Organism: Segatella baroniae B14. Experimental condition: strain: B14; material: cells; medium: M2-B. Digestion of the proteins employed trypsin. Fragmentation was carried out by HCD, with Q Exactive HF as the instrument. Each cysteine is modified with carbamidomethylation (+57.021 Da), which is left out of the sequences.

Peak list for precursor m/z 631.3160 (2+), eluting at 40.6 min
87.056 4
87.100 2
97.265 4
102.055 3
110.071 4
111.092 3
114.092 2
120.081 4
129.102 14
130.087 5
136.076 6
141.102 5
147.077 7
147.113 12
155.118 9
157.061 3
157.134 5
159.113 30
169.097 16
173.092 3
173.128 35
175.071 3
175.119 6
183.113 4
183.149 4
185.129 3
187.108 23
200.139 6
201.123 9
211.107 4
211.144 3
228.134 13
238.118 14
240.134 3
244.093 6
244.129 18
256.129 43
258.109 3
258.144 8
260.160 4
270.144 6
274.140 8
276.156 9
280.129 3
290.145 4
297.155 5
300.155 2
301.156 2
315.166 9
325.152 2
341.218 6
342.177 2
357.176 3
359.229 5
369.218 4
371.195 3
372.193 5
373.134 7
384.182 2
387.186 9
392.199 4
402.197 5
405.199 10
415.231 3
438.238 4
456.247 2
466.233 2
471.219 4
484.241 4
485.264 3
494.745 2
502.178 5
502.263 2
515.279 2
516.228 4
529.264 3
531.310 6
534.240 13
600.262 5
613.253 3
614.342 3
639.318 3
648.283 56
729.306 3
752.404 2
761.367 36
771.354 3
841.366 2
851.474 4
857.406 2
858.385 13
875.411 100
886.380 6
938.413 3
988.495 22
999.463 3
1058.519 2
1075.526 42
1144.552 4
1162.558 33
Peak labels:
147.113: y1 +K
276.156: y2 +E
405.199: y3 +E
534.240: y4 +E
648.283: y5 +N
761.367: y6 +I
875.411: y7 +N
988.495: y8 +I
1075.526: y9 +S
1162.558: y10 +S
187.108: b2 +VS
274.140: b3 +S
129.102: y1-H2O
130.087: y1-NH3
258.144: y2-H2O
387.186: y3-H2O
516.228: y4-H2O
857.406: y7-H2O
858.385: y7-NH3
529.264: y9-H2O^2
1144.552: y10-H2O
169.097: b2-H2O
256.129: b3-H2O
484.241: b5-NH3
159.113: a2
147.077: SS-CO internal
157.061: SS-H2O internal
173.128: SI-CO internal
175.071: SS internal
183.113: SI-H2O internal
200.139: IN-CO internal
201.123: SI internal
228.134: IN internal
244.093: NE internal
297.155: SIN-H2O internal
315.166: SIN internal
341.218: INI internal
342.177: NIN internal
357.176: INE internal
373.134: NEE internal
402.197: SSIN internal
471.219: NINE internal
502.178: NEEE internal
87.056: imm N
102.055: imm E
Shortlist:
1) VSSININEEEK 99%
Modified residues: none
Formula: C52H88N14O22
Monoisotopic mass: 1260.6198 Da
Explained intensity: 75%
Bond coverage: 10 of 10
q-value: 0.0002
Source protein: Transcription termination/antitermination protein NusA (nusA, D8DXI0)
Location: 303-313
Measured neutral mass: 1260.617 Da